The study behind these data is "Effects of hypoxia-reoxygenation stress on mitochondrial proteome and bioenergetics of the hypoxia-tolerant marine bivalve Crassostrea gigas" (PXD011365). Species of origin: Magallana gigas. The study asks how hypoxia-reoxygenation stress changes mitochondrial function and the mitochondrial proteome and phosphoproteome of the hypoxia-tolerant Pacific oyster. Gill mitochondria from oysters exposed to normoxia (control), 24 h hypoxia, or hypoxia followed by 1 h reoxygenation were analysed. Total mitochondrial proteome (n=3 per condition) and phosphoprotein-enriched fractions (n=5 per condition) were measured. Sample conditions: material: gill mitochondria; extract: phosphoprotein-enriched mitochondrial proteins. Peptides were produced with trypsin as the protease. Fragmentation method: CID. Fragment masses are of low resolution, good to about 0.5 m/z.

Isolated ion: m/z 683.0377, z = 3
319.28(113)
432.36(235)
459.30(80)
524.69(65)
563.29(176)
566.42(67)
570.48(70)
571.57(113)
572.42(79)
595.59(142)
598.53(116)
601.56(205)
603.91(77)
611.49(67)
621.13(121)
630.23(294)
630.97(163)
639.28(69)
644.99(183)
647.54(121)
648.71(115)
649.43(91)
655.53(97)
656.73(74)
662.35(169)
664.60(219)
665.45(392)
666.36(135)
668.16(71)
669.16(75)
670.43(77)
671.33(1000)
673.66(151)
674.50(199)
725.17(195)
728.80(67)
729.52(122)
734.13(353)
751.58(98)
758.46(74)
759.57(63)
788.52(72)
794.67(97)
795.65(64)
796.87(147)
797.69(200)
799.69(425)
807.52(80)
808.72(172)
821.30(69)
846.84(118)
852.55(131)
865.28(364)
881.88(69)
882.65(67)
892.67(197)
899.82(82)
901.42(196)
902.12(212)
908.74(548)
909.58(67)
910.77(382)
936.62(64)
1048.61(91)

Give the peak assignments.
  908.74 b16++
  799.69 b14-H2O++
  910.77 y16++
  865.28 b15++
  734.13 b13-H2O++
  432.36 y4
  664.60 y6
  563.29 y5
  808.72 b14++
  852.55 y8
  621.13 y11++
  598.53 b10++
  319.28 y3
  751.58 y7
  1048.61 b9
  807.52 b7
  566.42 b5

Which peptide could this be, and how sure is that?
NLPQILQQIFTSTMLSGR [secure, 99%]

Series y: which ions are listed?
y3, y4, y5, y6, y7, y8, y11 and y16.

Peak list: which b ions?
b5, b7, b9, b10, b14, b15 and b16.

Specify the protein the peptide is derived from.
von Willebrand factor A domain-containing protein 8 (CGI_10002439, K1Q0K2), residues 2102 to 2119; the same sequence is also encoded elsewhere (other genes: 1).